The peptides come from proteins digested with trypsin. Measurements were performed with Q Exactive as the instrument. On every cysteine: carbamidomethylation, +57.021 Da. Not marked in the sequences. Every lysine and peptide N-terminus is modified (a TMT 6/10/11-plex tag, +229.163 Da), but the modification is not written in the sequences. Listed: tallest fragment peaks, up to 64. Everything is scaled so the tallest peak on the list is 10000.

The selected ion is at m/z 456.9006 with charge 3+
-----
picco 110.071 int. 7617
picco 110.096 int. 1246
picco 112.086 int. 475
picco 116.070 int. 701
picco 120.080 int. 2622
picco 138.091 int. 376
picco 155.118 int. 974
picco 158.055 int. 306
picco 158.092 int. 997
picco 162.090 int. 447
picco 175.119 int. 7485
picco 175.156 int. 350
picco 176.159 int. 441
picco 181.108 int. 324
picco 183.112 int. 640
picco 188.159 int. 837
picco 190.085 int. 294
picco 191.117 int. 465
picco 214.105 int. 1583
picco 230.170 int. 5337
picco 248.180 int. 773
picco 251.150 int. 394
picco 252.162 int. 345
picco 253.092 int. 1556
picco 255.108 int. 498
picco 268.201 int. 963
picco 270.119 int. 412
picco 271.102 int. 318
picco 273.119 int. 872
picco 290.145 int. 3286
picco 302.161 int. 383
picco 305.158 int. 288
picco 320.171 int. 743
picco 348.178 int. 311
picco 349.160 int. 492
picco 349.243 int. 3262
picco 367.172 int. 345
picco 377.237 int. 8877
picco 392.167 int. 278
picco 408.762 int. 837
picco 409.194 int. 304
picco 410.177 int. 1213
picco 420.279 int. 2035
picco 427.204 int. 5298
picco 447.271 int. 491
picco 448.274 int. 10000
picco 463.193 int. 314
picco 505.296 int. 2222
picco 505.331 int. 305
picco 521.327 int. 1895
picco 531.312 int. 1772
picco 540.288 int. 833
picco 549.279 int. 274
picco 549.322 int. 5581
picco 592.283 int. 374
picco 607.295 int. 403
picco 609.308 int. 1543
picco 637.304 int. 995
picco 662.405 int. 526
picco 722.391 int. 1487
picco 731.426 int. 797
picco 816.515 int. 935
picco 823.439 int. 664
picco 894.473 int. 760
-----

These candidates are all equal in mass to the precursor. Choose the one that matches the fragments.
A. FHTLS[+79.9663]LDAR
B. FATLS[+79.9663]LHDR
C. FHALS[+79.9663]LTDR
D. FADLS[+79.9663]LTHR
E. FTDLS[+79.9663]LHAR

(B)
Matched b and y ions by option: 2 for A, 9 for B, 4 for C, 3 for D and 2 for E.

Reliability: confident
Explained peaks:
110.071	immonium H
112.086	immonium R-NH3
120.080	immonium F
158.092	y1-NH3
175.119	y1
214.105	y3++
230.170	cleaved tag
251.150	int LH
253.092	int HD
273.119	y2-NH3
290.145	y2
305.158	y5-H3PO4++
349.243	a1
377.237	b1
409.194	y3-H2O
410.177	y3-NH3
420.279	a2
427.204	y3
448.274	b2
521.327	a3
531.312	b3-H2O
540.288	y4
549.322	b3
609.308	y5-H3PO4
662.405	b4
722.391	y6-H3PO4
731.426	b5-H3PO4
823.439	y7-H3PO4
894.473	y8-H3PO4